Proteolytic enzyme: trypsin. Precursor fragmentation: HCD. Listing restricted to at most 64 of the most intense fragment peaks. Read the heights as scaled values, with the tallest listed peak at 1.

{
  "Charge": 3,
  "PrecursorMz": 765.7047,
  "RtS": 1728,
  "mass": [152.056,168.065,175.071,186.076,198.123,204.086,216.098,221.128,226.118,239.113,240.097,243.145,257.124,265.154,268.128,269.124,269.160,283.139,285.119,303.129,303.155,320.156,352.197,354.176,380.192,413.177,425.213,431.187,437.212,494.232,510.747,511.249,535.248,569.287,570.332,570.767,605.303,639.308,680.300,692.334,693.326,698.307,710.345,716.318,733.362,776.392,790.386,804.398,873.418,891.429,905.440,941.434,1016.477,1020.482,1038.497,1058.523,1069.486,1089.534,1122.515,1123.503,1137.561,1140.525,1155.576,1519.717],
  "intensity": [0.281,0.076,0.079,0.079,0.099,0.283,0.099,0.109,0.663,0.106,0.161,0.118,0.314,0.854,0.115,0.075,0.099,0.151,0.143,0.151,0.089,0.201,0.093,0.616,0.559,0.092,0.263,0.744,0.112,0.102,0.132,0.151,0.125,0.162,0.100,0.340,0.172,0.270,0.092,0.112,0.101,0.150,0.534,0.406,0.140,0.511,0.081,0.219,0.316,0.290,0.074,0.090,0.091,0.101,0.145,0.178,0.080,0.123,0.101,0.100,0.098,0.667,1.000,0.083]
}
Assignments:
m/z 175.07: b2
m/z 265.15: y2
m/z 283.14: PGQ internal
m/z 285.12: b3-H2O
m/z 303.13: b3
m/z 354.18: QQP internal
m/z 380.19: PPGQ internal
m/z 413.18: b4-H2O
m/z 425.21: PQQA internal
m/z 431.19: b4
m/z 511.25: PSTPQ internal
m/z 605.30: PPGQPQ internal
m/z 639.31: PSTPQQ internal
m/z 698.31: b7-H2O
m/z 716.32: b7
m/z 776.39: y7
m/z 941.43: b9
m/z 1058.52: y10
m/z 1069.49: b10
m/z 1122.52: b11-H2O
m/z 1123.50: b11-NH3
m/z 1137.56: y11-H2O
m/z 1140.53: b11
m/z 1155.58: y11
m/z 1519.72: b15
Best match: SSQQPSTPQQAPPGQPQQGTFV (good)
Modified residues: none; Molecular formula: C98H151N29O35; Calculated monoisotopic mass: 2294.0927 Da; Backbone bonds with an ion: 10 of 21; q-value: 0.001; Precursor neutral mass: 2294.092 Da; Specificity: one end was not made by the enzyme; Order not fixed by the main ion series: P5-T7, P8-Q9, P13-Q15, P16-T20, F21-V22